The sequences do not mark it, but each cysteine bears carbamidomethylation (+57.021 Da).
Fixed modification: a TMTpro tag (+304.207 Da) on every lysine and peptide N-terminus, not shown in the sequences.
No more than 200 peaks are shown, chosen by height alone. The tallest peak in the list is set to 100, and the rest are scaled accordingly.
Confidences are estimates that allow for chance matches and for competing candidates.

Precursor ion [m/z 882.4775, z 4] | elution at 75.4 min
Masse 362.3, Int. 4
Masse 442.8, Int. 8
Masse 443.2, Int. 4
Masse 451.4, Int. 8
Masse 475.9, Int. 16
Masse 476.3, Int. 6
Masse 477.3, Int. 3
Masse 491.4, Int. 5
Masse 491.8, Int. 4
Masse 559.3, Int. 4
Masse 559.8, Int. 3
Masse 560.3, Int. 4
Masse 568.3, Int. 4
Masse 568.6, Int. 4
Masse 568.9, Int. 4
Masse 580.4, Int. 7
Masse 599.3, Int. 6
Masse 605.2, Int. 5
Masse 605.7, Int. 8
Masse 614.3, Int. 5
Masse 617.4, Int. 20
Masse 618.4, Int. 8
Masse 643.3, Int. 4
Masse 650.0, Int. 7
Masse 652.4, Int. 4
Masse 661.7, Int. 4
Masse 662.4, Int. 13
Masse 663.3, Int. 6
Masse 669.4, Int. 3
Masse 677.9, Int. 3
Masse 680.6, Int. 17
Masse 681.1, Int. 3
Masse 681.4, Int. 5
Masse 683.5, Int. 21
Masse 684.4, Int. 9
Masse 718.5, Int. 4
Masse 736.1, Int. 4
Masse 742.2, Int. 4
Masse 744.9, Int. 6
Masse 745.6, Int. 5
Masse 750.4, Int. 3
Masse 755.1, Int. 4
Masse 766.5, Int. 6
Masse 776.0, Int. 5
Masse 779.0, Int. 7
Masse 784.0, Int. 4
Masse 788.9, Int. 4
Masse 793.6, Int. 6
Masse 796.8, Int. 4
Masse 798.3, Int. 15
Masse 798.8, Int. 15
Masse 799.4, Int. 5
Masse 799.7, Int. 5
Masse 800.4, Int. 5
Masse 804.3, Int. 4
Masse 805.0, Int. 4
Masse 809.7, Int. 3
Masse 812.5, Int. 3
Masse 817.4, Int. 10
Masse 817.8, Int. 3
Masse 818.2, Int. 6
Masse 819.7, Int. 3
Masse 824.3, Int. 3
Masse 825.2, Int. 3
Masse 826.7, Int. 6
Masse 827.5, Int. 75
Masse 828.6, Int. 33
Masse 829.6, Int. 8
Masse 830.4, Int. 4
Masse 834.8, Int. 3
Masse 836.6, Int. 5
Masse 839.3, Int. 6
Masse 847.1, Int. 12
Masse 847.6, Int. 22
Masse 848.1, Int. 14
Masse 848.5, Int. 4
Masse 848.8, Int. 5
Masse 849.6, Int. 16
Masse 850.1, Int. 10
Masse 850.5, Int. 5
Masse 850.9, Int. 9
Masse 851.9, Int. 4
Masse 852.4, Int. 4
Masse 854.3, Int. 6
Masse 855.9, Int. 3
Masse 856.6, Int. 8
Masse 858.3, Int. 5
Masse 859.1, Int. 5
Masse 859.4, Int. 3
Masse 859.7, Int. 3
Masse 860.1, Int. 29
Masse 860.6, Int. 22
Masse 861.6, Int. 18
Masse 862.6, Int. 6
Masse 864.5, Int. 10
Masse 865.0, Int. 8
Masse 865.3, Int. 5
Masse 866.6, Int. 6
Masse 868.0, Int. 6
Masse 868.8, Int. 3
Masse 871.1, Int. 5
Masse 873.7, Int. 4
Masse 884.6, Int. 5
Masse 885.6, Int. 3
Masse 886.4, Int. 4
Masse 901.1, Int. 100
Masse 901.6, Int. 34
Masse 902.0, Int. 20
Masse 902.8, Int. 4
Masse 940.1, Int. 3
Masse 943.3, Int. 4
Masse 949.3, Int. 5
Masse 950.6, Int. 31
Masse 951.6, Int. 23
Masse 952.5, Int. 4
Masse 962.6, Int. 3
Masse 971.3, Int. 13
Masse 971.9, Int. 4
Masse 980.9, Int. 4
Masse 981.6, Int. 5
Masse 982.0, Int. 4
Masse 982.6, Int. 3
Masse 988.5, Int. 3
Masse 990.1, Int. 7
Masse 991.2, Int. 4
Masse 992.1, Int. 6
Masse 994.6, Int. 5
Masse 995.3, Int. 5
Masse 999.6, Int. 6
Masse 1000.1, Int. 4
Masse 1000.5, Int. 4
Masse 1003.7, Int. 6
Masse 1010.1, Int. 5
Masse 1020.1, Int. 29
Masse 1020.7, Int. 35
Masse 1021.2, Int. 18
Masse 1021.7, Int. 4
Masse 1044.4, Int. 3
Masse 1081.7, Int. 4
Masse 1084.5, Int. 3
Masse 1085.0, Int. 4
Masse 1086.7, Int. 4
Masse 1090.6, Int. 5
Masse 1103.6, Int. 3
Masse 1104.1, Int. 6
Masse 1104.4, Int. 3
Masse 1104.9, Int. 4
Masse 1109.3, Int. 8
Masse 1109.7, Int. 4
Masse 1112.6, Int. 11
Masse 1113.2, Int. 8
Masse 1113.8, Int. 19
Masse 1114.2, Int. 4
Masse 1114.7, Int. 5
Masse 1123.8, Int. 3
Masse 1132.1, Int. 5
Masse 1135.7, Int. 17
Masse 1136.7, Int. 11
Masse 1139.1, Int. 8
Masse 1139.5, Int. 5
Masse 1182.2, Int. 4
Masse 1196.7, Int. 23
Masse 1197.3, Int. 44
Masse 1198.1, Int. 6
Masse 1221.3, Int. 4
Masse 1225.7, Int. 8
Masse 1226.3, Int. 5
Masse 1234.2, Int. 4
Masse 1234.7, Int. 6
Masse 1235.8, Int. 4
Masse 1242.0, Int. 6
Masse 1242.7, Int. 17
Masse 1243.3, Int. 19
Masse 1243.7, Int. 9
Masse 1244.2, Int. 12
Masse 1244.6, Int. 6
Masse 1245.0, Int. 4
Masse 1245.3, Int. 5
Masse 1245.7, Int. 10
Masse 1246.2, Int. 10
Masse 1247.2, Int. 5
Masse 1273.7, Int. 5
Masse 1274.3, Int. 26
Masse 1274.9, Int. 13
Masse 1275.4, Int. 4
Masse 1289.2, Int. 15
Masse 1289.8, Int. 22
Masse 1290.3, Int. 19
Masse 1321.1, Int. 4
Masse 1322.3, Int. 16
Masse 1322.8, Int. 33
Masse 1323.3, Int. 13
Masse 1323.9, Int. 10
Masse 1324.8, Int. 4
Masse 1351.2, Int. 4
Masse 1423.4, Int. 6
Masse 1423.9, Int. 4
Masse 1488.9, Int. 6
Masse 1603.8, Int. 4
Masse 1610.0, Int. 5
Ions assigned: nothing assigned
Call: none found
Observed mass: 3525.881 Da

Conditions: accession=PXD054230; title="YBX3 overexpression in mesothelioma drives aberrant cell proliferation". The sample under study is from Homo sapiens. Recorded for this sample: material: cultured cells; extract: OOPS interface (RNA-bound proteins); mixed conditions: mesothelioma patient-derived cell lines 7T, 8T, 13T and healthy primary control cells. Peptides were generated by digestion with trypsin. The fragmentation method was CID, and the measurements were made on Orbitrap Fusion Lumos. MS2 resolution: low (0.5 m/z tolerance).